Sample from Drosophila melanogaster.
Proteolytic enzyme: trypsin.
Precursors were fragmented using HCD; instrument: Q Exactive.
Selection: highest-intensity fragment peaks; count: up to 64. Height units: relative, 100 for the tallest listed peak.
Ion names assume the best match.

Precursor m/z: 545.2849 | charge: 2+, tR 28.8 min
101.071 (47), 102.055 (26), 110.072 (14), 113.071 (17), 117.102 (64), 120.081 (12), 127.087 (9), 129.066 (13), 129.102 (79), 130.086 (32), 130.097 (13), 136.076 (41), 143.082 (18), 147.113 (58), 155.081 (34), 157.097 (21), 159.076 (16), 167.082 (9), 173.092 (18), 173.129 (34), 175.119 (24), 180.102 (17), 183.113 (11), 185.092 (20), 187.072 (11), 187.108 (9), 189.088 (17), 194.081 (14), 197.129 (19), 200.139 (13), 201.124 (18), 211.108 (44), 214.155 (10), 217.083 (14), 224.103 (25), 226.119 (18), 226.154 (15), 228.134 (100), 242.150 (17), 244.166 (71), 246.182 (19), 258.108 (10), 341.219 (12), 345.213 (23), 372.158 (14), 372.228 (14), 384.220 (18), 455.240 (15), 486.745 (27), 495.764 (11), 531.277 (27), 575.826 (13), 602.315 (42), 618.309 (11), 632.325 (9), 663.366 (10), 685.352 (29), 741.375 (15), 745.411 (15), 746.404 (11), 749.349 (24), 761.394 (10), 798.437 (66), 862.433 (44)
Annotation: 101.071 = Imm-Q, 102.055 = Imm-E, 129.102 = y1-H2O, 130.086 = y1-NH3, 147.113 = y1, 200.139 = a2, 211.108 = b2-NH3, 226.154 = y2-H2O, 228.134 = b2, 244.166 = y2, 258.108 = internal-AGE, 341.219 = b3, 345.213 = y3, 486.745 = y9-H2O(2+), 531.277 = y5, 602.315 = y6, 685.352 = y7-CH4SO, 749.349 = y7, 798.437 = y8-CH4SO, 862.433 = y8
Putative peptide: VQLM(ox)AGETPK, probability 99%
PTMs: oxidation on M4
Monoisotopic mass: 1088.5536 Da
Share of listed intensity explained: 51%
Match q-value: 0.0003
Protein: LD20667p (Zir, Q9VPI9)
Residues: 616-625
Precursor neutral mass: 1088.555 Da
Order taken from the database: V1-Q2, G6-E7